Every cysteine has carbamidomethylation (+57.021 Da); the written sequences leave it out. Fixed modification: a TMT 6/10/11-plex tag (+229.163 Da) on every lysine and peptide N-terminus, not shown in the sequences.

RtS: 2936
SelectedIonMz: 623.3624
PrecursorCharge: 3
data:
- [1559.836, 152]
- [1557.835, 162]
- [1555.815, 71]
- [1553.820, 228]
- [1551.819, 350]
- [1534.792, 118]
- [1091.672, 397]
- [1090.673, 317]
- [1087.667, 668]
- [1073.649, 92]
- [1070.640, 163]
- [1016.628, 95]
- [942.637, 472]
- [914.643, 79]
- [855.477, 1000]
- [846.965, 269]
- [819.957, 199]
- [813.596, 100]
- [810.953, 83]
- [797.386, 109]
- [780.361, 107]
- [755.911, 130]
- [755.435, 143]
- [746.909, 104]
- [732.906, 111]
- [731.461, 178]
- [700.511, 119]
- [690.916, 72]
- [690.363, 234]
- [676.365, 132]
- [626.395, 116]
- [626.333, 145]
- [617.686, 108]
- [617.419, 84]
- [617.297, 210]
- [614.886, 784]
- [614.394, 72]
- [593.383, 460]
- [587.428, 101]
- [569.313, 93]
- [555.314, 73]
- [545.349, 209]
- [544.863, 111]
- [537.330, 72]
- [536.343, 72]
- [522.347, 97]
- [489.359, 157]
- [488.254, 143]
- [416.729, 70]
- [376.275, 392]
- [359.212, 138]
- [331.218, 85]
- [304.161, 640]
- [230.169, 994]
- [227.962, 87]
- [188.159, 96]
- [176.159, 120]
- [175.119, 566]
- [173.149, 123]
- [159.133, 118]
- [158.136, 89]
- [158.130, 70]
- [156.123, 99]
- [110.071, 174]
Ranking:
#1 EEEYKNQIK	confident
Modifications: only the fixed ones | Elemental formula: C75[13C]12H141N16[15N]3O25 | Monoisotopic mass: 1867.0660 Da | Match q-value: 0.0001 | Precursor neutral mass: 1867.065 Da
Matched peaks:
  376.275 y1 +K
  489.359 y2 +I
  617.419 y3 +Q
  731.461 y4 +N
  544.863 y5++ +K
  626.395 y6++ +Y
  690.916 y7++ +E
  755.435 y8++ +E
  359.212 b1 +E
  488.254 b2 +E
  617.297 b3 +E
  780.361 b4 +Y
  569.313 b5++ +K
  626.333 b6++ +N
  690.363 b7++ +Q
  746.909 b8++ +I
  331.218 a1
  617.686 precursor-NH3+++
  230.169 tag ion

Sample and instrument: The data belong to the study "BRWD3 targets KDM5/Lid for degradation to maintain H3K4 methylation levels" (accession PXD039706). Sample origin: Drosophila melanogaster. Conditions of this sample: material: embryos; time: 18-24 h after egg laying; extract: anti-HA immunoprecipitation; mixed conditions: BRWD3-HA IP and Oregon-R control IP, 3 replicates each. Protease used: trypsin. Instrument and fragmentation method: Orbitrap Fusion, HCD.